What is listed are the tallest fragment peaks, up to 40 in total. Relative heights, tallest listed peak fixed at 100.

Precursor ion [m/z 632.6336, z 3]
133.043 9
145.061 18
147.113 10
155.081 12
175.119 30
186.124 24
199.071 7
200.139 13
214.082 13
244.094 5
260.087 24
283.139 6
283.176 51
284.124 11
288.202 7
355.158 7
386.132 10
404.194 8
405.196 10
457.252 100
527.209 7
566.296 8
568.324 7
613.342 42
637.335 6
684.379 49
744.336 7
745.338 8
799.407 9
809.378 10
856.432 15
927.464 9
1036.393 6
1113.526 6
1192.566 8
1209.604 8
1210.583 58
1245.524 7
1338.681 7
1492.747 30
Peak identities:
- 145.061: b2
- 155.081: internal PG
- 175.119: y1
- 186.124: internal GK
- 214.082: b3-H2O
- 244.094: internal AGN[+0.9840]
- 260.087: internal SGD
- 283.139: internal PGQ
- 283.176: internal PGK
- 284.124: internal PGE
- 355.158: internal PGEA
- 386.132: b5-H2O
- 457.252: y4
- 527.209: internal PGEAGN[+0.9840]
- 566.296: internal PGKPGE
- 613.342: y6
- 684.379: y7
- 799.407: y8
- 856.432: y9
- 927.464: y10
- 1113.526: y12
- 1192.566: y13-H2O
- 1210.583: y13
- 1338.681: y14
- 1492.747: y16
Sequences that fit:
* GSSGDPGKPGEAGN[+0.9840]AGVPGQR (99%)
Modifications: deamidation on N14; Calculated mass: 1894.8769 Da; Explained intensity: 82%; Bonds covered: 12 of 20; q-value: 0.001; Order taken from the database: G1-S2, S3-D5, P6-G7, G10-E11, G16-V17, P18-Q20

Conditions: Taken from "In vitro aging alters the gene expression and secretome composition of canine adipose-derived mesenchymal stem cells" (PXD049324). The sample material stems from Canis lupus familiaris. Sample details: strain: adipose-derived mesenchymal stem cells; material: secretome (conditioned culture medium); health: healthy donor; medium: serum-free DMEM low glucose, 48 h; extract: TCA/deoxycholate protein precipitation, trypsin digest. The peptides come from proteins digested with trypsin. These spectra were measured on Q Exactive Plus.